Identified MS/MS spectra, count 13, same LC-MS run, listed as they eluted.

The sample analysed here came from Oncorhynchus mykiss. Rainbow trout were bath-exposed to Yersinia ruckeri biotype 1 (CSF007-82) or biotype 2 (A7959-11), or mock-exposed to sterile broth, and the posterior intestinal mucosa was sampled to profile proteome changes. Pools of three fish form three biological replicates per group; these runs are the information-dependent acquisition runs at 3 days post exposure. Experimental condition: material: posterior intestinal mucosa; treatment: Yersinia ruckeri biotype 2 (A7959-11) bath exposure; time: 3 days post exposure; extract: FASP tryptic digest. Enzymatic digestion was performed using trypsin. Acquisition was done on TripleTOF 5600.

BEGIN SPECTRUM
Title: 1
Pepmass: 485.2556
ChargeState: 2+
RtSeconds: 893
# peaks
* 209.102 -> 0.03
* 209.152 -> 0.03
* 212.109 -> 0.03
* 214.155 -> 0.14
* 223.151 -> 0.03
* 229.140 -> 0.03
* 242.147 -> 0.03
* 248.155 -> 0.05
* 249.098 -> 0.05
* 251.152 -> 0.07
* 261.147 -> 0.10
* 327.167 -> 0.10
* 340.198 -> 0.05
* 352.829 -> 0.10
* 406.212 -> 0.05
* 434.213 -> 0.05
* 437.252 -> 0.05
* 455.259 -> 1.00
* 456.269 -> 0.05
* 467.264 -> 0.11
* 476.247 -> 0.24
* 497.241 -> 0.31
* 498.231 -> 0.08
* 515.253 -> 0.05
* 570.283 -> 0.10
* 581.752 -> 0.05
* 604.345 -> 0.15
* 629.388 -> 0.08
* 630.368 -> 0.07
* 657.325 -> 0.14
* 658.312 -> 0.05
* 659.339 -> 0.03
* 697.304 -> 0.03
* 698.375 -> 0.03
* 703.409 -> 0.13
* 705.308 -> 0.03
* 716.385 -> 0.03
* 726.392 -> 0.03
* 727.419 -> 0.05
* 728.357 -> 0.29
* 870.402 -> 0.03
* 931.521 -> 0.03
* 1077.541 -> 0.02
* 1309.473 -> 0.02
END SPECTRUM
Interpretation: QIASDPPNK (confident)
Molecular formula: C41H68N12O15; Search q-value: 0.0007
Peak annotations:
214.155 a2
242.147 b2
340.198 y3-H2O
437.252 y4-H2O
455.259 y4
476.247 prec-H2O²⁺
497.241 b5-H2O
515.253 b5
570.283 y5
657.325 y6
728.357 y7

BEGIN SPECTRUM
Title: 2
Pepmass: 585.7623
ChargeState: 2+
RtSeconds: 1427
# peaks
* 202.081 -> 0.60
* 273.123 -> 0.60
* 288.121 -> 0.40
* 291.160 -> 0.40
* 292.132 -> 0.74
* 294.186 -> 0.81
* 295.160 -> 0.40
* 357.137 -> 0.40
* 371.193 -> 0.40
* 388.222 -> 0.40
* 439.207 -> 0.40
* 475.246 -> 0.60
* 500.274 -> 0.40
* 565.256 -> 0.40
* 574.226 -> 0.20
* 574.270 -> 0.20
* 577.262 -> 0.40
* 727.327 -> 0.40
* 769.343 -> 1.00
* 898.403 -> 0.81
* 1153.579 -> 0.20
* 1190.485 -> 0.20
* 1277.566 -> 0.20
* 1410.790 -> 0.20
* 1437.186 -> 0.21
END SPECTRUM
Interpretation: SNAEYMSPSGK (probable)
Molecular formula: C48H75N13O19S; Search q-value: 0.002
Peak annotations:
202.081 b2
273.123 b3
371.193 y4-NH3
388.222 y4
475.246 y5
769.343 y7
898.403 y8

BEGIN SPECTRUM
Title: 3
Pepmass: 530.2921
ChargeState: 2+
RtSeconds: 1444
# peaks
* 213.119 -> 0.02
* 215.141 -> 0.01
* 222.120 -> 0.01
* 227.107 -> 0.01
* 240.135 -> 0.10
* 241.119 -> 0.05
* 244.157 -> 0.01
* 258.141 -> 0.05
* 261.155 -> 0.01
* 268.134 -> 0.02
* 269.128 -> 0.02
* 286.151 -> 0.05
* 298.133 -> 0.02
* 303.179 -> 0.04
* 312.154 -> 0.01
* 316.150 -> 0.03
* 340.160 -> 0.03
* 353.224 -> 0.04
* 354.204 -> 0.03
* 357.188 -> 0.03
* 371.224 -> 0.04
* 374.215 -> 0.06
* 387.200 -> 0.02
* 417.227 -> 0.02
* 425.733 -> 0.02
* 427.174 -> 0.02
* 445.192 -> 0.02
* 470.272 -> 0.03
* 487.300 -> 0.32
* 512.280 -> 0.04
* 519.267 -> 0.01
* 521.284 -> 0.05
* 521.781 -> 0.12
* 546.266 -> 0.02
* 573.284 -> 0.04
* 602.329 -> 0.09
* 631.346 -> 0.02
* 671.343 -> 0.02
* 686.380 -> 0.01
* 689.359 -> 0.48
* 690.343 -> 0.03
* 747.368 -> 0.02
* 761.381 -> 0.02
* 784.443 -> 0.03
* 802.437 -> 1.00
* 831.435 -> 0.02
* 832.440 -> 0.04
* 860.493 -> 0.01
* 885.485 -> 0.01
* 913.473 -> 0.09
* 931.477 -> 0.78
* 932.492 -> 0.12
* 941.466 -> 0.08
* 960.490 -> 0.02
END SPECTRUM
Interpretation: KELSDIAQR (confident)
Molecular formula: C44H78N14O16; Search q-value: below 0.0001
Peak annotations:
240.135 b2-H2O
241.119 b2-NH3
244.157 y4²⁺
258.141 b2
286.151 y2-NH3
303.179 y2
316.150 internal-LSD
353.224 b3-H2O
354.204 b3-NH3
357.188 y3-NH3
371.224 b3
374.215 y3
445.192 internal-ELSD
470.272 y4-NH3
487.300 y4
521.284 prec-H2O²⁺
521.781 prec-NH3²⁺
573.284 b5
602.329 y5
671.343 y6-H2O
686.380 b6
689.359 y6
784.443 y7-H2O
802.437 y7
885.485 b8
913.473 y8-H2O
931.477 y8

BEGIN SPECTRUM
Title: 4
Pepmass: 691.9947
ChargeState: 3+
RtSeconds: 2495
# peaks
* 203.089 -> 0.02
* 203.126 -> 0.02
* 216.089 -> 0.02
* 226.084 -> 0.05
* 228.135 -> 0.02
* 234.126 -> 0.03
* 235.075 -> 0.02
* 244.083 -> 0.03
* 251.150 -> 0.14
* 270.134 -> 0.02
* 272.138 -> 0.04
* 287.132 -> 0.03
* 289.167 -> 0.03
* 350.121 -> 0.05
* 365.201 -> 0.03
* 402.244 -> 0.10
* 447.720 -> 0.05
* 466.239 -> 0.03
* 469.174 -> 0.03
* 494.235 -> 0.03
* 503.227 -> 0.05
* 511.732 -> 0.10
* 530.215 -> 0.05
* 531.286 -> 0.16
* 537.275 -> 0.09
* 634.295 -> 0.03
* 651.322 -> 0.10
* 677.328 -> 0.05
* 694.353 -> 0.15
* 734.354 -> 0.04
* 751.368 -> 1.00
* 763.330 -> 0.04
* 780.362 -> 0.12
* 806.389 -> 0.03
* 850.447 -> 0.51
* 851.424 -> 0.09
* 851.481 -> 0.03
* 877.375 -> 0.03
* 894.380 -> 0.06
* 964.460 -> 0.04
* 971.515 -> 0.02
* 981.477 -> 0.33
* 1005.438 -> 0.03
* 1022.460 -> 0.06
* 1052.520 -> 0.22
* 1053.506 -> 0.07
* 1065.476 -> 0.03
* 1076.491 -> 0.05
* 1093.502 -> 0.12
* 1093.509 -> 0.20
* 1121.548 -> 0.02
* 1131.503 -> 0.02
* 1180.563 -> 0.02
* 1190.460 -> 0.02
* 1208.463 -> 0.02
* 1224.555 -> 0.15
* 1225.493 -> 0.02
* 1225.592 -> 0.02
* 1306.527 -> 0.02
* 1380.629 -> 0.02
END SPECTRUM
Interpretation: LHNTANENQAMVGYELNR (confident)
Molecular formula: C86H136N28O30S; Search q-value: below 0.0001
Peak annotations:
228.135 internal-LN
251.150 b2
272.138 y2-NH3
287.132 internal-NTA
289.167 y2
402.244 y3
466.239 b4
503.227 b9-NH3²⁺
511.732 b9²⁺
531.286 y4
537.275 b5
634.295 b6-NH3
651.322 b6
677.328 y5-NH3
694.353 y5
734.354 y6-NH3
751.368 y6
763.330 b7-NH3
780.362 b7
850.447 y7
877.375 b8-NH3
964.460 y8-NH3
981.477 y8
1005.438 b9-NH3
1022.460 b9
1052.520 y9
1076.491 b10-NH3
1093.502 b10
1180.563 y10
1224.555 b11
1380.629 b13

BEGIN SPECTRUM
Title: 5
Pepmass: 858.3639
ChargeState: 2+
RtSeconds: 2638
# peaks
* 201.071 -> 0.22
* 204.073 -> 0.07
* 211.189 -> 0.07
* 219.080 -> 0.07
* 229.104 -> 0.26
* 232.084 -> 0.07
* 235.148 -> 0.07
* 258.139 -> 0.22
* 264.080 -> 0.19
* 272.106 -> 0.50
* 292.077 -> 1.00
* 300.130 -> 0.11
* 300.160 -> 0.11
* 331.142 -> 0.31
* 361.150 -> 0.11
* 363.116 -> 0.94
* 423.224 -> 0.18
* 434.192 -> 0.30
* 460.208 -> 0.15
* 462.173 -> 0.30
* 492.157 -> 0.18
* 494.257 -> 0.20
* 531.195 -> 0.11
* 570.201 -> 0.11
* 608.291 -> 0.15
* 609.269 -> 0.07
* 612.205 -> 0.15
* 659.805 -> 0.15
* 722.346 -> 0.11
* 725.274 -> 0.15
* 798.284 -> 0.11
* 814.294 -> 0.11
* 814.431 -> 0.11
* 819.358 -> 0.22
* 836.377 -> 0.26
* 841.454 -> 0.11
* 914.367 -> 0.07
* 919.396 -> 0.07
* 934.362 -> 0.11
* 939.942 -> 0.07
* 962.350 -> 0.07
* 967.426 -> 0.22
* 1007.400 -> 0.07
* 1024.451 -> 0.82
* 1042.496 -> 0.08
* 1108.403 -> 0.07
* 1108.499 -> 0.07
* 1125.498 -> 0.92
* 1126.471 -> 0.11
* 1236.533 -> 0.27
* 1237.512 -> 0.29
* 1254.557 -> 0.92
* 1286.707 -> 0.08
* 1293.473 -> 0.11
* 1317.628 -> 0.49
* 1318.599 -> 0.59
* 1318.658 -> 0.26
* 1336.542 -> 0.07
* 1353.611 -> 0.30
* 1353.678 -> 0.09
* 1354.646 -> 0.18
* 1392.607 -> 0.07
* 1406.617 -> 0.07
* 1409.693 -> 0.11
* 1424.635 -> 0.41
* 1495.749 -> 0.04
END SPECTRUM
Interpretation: MC(+57.02)AVETGMNNNAFEK (confident)
Molecular formula: C69H110N20O25S3; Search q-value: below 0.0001
Peak annotations:
264.080 a2
292.077 b2
300.130 internal-NNA
331.142 internal-C(+57.02)AV
363.116 b3
423.224 y3
494.257 y4
722.346 y6
819.358 y7-NH3
836.377 y7
967.426 y8
1024.451 y9
1108.403 b10
1125.498 y10
1236.533 y11-H2O
1237.512 y11-NH3
1254.557 y11
1353.611 y12
1406.617 y13-H2O
1424.635 y13

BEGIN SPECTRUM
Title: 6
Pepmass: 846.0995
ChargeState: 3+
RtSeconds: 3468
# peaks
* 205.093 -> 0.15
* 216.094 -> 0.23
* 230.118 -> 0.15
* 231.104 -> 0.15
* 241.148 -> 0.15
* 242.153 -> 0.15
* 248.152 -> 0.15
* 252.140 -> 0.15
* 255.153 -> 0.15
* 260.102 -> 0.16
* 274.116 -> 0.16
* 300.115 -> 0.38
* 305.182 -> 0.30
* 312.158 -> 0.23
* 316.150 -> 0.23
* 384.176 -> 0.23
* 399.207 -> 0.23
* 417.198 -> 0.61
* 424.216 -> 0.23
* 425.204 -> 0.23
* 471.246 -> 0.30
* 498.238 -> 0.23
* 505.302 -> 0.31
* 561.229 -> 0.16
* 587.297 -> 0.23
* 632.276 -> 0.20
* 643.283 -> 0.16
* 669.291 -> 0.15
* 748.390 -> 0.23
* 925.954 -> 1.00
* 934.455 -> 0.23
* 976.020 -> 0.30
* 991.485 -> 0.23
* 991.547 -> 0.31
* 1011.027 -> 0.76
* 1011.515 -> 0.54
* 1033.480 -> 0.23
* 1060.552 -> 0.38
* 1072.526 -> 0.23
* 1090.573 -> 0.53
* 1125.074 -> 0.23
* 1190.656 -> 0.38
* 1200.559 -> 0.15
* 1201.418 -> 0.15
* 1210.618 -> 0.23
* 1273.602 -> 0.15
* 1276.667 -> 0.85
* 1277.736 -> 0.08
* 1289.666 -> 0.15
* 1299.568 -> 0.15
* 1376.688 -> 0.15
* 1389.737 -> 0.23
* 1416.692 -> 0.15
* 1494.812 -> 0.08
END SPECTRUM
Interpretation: VSTEVAVTNMDLSVVDKDQSIGTK (probable)
Molecular formula: C106H182N28O41S; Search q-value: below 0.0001
Peak annotations:
305.182 y3
316.150 internal-DLS
417.198 b4
505.302 y5
587.297 b6
748.390 y7
925.954 y17²⁺
1011.027 y19²⁺
1060.552 y20²⁺
1090.573 y10
1125.074 y21²⁺
1210.618 y23-NH3²⁺
1276.667 y12
1389.737 y13

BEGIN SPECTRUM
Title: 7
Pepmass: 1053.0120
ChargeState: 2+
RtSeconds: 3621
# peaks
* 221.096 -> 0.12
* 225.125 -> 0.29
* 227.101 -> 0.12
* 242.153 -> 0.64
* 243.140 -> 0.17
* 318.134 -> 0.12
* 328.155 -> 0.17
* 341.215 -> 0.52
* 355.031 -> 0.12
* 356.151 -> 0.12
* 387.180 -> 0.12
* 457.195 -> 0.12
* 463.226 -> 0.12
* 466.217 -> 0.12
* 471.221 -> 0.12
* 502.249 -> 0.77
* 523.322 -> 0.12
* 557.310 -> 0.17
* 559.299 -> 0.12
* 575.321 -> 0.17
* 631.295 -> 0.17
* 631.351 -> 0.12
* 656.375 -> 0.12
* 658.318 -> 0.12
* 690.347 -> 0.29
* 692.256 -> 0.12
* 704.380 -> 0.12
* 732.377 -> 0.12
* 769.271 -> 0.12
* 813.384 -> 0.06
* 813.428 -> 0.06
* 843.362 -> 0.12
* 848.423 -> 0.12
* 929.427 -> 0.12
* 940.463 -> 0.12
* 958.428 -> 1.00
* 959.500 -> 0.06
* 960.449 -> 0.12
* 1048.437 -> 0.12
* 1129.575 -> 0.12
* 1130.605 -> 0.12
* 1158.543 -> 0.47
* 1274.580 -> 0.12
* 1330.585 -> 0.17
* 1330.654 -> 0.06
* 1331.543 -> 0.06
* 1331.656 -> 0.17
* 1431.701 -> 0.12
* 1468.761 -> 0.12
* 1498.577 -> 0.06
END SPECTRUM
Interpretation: LQVVSFTGDSLPETEPEEK (probable)
Molecular formula: C92H145N21O35; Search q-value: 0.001
Peak annotations:
225.125 b2-NH3
227.101 internal-PE
242.153 b2
341.215 b3
387.180 y3-H2O
502.249 y4
631.295 y5
656.375 b6-H2O
843.362 y7-H2O
958.428 y8
1129.575 b11-H2O
1158.543 y10
1330.585 y12

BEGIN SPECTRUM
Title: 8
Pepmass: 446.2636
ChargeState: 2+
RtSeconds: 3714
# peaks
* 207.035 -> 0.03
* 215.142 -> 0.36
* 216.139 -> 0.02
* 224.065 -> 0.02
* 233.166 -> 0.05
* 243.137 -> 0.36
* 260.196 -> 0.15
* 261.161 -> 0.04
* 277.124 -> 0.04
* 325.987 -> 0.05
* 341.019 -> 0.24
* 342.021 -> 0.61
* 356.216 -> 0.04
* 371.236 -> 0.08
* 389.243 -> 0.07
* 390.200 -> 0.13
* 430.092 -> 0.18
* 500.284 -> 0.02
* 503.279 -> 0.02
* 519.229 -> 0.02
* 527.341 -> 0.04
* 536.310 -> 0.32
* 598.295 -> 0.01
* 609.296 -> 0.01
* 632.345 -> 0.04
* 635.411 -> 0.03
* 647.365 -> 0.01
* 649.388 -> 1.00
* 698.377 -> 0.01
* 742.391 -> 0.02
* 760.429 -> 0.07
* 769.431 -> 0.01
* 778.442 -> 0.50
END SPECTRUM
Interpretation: LEIFELK (confident)
Molecular formula: C43H70N8O12; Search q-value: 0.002
Peak annotations:
215.142 a2
233.166 internal-IF-CO
243.137 b2
260.196 y2
261.161 internal-IF
356.216 b3
371.236 y3-H2O
389.243 y3
390.200 internal-EIF
503.279 b4
536.310 y4
649.388 y5
760.429 y6-H2O
778.442 y6

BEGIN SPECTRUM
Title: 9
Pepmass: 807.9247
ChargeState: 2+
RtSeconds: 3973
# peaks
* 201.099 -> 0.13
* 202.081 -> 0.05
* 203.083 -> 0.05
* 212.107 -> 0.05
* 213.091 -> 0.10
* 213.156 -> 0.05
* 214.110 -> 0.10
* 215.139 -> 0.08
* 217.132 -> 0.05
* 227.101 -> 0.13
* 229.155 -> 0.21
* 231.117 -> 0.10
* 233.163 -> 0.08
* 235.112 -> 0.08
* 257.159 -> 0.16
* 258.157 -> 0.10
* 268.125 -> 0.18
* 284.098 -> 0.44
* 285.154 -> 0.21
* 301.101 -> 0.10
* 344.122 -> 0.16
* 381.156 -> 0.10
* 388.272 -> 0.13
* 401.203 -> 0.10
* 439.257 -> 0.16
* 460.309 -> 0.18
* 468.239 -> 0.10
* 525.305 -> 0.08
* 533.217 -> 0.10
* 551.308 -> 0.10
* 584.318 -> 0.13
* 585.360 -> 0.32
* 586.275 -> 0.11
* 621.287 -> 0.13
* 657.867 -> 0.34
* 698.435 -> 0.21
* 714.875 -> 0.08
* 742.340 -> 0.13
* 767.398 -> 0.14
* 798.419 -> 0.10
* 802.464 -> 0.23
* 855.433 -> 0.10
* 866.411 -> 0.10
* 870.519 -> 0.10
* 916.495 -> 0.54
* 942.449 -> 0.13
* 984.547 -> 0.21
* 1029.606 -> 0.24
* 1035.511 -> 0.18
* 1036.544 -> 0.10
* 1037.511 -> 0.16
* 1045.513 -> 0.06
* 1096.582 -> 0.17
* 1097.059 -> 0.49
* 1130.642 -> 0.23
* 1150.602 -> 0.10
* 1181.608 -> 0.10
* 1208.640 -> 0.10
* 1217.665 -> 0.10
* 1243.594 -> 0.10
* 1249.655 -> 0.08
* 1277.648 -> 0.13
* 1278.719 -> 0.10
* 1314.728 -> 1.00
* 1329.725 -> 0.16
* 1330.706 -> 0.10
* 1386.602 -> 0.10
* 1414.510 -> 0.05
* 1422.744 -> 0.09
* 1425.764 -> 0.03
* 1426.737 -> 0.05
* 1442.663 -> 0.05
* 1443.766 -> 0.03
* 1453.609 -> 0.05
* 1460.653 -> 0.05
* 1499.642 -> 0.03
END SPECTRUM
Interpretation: WNPSTINNDISLIK (confident)
Molecular formula: C72H115N19O23; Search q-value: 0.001
Peak annotations:
284.098 b2-NH3
344.122 internal-NND
381.156 b3-NH3
460.309 y4
657.867 y12²⁺
714.875 y13²⁺
802.464 y7
916.495 y8
1029.606 y9
1130.642 y10
1217.665 y11
1314.728 y12

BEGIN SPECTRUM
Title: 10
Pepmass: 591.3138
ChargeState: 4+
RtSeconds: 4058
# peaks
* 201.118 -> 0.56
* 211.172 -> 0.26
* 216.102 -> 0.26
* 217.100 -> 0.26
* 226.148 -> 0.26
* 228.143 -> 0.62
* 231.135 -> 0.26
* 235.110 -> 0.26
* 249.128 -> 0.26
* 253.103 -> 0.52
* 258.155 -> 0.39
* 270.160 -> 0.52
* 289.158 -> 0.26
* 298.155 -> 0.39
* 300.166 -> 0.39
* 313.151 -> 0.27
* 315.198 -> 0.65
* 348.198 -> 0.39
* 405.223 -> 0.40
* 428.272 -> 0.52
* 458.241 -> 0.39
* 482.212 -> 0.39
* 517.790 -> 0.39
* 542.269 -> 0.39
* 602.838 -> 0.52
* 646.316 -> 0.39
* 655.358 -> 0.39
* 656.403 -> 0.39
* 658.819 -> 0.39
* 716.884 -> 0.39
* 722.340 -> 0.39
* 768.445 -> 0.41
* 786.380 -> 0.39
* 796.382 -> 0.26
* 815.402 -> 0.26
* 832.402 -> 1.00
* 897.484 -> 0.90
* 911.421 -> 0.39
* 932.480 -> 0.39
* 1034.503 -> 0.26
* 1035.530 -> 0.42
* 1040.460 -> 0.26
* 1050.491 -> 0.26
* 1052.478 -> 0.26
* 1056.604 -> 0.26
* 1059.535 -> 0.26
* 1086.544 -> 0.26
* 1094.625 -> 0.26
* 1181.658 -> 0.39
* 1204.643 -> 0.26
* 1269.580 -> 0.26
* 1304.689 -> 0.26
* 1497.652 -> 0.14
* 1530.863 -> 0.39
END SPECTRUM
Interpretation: WKGPSFEVQVGLHELLGHGSGK (probable)
Molecular formula: C108H164N30O30; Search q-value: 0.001
Peak annotations:
298.155 b2-NH3
542.269 y6
602.838 y12²⁺
655.358 y7
768.445 y8
832.402 b7
897.484 y9
1059.535 b9
1204.643 y12
1530.863 y15

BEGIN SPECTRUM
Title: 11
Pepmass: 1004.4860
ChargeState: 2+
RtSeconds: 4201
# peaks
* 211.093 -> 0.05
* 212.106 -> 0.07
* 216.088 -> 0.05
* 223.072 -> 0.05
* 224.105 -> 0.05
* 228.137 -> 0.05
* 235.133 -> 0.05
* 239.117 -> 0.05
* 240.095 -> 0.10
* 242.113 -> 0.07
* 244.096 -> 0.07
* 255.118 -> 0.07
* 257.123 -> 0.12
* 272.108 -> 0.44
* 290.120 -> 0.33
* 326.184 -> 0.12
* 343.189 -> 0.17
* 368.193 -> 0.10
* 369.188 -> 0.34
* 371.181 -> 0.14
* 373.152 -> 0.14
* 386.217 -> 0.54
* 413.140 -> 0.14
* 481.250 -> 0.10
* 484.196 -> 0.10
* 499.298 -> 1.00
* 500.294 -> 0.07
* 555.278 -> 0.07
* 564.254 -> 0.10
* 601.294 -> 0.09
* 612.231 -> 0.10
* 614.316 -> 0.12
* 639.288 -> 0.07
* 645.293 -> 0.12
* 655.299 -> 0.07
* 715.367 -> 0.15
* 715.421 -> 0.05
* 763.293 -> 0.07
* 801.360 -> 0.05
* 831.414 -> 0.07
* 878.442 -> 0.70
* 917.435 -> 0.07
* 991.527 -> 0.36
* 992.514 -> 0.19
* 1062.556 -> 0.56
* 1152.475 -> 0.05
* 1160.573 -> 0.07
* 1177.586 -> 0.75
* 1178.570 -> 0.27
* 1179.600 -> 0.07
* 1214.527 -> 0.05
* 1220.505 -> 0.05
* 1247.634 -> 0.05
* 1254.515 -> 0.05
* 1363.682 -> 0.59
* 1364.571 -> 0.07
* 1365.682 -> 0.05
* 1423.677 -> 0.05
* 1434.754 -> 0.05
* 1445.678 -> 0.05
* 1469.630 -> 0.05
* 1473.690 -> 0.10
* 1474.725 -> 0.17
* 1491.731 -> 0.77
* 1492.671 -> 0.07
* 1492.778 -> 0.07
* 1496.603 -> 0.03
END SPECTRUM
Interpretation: GMTVQQWDAIYTDLPNR (confident)
Molecular formula: C88H134N24O28S; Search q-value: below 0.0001
Peak annotations:
228.137 internal-VQ
257.123 internal-QQ
272.108 b3-H2O
290.120 b3
369.188 y3-NH3
371.181 b4-H2O
373.152 internal-WDA
386.217 y3
499.298 y4
614.316 y5
645.293 b6
715.367 y6
878.442 y7
991.527 y8
1062.556 y9
1160.573 y10-NH3
1177.586 y10
1363.682 y11
1473.690 y12-H2O
1474.725 y12-NH3
1491.731 y12

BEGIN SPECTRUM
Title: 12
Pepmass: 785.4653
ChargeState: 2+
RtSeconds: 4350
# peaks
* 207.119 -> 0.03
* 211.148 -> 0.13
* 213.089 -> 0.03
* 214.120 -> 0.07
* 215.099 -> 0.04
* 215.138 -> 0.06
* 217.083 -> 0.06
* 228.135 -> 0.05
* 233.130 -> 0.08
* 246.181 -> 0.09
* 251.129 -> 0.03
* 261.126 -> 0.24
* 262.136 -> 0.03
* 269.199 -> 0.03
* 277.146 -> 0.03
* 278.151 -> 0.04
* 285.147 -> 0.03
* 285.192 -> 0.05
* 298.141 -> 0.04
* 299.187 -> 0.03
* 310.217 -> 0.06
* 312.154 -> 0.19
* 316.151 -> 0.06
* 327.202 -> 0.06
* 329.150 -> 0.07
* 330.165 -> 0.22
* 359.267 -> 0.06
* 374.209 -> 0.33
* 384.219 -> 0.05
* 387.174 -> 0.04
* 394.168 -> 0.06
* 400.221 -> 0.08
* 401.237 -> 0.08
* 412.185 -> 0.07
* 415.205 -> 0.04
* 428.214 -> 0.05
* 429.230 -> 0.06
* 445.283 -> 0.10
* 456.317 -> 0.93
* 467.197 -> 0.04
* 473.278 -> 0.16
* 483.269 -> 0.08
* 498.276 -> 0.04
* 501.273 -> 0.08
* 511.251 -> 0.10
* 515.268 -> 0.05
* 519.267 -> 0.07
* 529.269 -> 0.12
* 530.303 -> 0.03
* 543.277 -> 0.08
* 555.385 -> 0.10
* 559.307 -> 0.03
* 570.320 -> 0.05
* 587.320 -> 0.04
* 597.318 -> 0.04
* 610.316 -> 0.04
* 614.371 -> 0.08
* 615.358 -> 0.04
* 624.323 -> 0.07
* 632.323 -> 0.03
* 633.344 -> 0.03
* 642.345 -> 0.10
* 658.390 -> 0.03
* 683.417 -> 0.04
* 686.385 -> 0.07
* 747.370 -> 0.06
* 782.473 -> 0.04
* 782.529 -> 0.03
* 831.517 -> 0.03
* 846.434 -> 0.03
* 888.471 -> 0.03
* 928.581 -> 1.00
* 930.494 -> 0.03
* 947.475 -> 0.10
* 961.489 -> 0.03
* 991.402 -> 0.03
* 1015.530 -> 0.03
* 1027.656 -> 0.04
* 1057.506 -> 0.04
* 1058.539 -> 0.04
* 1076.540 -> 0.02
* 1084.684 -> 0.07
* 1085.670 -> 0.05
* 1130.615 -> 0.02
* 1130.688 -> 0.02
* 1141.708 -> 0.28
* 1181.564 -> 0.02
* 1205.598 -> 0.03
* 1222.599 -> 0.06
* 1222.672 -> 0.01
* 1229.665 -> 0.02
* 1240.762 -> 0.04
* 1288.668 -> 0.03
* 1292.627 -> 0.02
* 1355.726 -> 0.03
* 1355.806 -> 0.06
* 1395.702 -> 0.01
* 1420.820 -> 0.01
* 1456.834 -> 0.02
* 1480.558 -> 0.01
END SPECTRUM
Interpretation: ITDVGGVPYLVPLVK (confident)
Molecular formula: C75H124N16O20; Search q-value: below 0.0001
Peak annotations:
214.120 internal-VGG
215.138 b2
217.083 internal-TD
246.181 y2
298.141 internal-TDV-H2O
312.154 b3-H2O
316.151 internal-TDV
330.165 b3
359.267 y3
374.209 internal-PYL
401.237 a4
429.230 b4
456.317 y4
473.278 internal-VPYL
543.277 b6
555.385 y5
624.323 b7-H2O
642.345 b7
928.581 y8
1015.530 b10
1027.656 y9
1084.684 y10
1141.708 y11
1240.762 y12
1355.806 y13
1456.834 y14

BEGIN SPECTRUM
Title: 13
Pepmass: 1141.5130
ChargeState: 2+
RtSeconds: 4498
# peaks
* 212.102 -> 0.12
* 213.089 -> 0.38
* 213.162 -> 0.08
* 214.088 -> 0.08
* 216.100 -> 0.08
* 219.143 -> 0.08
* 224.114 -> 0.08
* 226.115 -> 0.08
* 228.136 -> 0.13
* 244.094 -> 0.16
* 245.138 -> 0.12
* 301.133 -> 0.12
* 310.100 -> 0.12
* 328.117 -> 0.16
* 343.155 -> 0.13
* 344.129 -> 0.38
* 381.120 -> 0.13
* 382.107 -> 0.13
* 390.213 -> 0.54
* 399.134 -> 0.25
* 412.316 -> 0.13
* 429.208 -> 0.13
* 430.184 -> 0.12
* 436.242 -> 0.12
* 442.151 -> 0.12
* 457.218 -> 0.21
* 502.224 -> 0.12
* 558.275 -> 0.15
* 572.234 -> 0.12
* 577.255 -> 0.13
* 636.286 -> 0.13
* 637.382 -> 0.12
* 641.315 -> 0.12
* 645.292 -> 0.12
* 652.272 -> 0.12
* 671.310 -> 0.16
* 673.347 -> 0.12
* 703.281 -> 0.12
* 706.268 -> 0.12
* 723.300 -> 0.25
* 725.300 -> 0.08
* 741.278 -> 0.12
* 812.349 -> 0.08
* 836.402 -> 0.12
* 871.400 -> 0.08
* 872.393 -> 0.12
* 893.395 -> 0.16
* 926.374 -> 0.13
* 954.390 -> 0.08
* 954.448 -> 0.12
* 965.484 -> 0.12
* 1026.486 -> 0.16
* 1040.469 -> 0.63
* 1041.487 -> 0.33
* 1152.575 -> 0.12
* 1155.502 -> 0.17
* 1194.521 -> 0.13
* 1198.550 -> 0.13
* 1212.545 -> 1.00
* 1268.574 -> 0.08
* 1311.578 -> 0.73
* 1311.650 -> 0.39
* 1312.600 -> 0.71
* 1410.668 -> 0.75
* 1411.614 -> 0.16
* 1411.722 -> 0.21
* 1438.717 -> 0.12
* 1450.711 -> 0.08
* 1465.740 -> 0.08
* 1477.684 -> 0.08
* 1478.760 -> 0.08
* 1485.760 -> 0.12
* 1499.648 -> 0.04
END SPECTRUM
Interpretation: WNDPDMLVVGDFGLSMDQSR (confident)
Molecular formula: C98H148N26O33S2; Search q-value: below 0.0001
Peak annotations:
301.133 b2
328.117 internal-DPD
344.129 internal-PDM
390.213 y3
399.134 b3-NH3
636.286 y5
723.300 y6
741.278 b6-H2O
836.402 y7
954.390 b8-NH3
1040.469 y9
1155.502 y10
1194.521 y11-H2O
1212.545 y11
1311.578 y12
1410.668 y13